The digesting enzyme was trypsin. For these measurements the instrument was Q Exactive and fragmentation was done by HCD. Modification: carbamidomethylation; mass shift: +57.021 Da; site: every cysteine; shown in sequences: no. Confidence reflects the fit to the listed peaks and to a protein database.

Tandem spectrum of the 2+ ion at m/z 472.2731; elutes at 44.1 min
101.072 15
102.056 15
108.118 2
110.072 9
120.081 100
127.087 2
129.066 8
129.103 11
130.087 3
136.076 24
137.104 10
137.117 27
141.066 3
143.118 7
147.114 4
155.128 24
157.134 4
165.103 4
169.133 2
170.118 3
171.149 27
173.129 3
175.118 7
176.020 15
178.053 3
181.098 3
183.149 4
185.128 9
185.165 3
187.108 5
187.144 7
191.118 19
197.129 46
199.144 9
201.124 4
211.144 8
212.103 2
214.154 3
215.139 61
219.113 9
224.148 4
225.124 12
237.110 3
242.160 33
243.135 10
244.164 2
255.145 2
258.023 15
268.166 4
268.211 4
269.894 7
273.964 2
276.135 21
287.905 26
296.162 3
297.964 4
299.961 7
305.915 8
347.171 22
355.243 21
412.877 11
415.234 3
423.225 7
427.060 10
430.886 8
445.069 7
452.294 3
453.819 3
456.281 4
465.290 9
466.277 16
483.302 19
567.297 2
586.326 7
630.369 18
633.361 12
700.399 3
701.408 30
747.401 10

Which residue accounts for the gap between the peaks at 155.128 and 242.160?
The spacing of 87.032 matches serine (S), whose residue mass is 87.032.

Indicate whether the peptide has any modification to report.
Yes, the peptide carries a heavy SILAC label on K8.

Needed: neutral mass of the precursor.
The value is 942.532 Da, the product of (m/z − 1.00728) and 2.

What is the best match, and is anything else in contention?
{"ELAFQISK(+8)": 0.99}

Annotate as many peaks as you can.
imm F (120.081), a2 (215.139), y2 (242.160), y6 (701.408), y1-18 (137.117), y1 (155.128), int AFQ (347.171), y3 (355.243), int FQ (276.135), y4 (483.302), int AF-28 (191.118), y5 (630.369), y4-17 (466.277), a1 (102.056), imm Q (101.072), b2-18 (225.124), b2 (243.135), int LA (185.128), int AF (219.113), y4-18 (465.290), int IS (201.124), y2-18 (224.148), int LA-28 (157.134), b3-18 (296.162), int IS-28 (173.129)

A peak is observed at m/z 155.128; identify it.
Ion: y1. m/z: 155.128. Corresponds to the last residue (K), charge 1+.